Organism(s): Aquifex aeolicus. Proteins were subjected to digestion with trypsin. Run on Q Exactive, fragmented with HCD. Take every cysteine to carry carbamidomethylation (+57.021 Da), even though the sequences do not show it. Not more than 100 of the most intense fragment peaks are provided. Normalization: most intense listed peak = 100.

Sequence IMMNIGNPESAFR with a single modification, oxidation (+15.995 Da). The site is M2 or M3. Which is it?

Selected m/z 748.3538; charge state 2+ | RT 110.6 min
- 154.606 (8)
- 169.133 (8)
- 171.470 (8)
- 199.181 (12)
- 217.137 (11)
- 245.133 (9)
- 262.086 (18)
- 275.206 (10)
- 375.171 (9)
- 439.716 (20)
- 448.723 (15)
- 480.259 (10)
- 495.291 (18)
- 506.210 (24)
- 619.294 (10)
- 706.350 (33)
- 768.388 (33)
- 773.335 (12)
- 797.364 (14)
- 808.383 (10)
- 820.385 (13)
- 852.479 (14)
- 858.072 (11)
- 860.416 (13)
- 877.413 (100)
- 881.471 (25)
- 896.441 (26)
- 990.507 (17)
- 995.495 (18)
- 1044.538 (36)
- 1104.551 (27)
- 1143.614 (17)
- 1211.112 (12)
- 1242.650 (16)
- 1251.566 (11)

IMM[+15.9949]NIGNPESAFR, modified at M3. The ion evidence from b_2 at 245.133 and y_11 at 1251.566 matches a modified M3 and not a modification on M2.

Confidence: 0.99
Annotation:
a_2 217.137
b_2 245.133
int(M[+15.9949]N) 262.086
int(M[+15.9949]NI) 375.171
y_4 480.259
b_4 506.210
b_5 619.294
y_6 706.350
b_7-17 773.335
y_7 820.385
y_8 877.413
y_9 990.507
y_10 1104.551
y_11 1251.566